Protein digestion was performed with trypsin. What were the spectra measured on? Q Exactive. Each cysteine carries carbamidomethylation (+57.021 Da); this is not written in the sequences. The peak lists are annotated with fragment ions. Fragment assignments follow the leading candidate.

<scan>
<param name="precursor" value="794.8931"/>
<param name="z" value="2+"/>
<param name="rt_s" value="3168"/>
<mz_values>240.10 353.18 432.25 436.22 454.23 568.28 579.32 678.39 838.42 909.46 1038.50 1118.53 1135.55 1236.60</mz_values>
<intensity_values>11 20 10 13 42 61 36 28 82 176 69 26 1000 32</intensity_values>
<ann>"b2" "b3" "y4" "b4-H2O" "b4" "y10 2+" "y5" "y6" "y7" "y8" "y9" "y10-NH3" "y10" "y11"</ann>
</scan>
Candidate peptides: {"(pyro)-QQLTPEACVFSAVR": "99%"}
Formula: C69H109N19O22S
Calculated mass: 1587.7715 Da
Error: +0.1 ppm
Backbone bonds with an ion: 9 of 13
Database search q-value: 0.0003
Observed mass: 1587.772 Da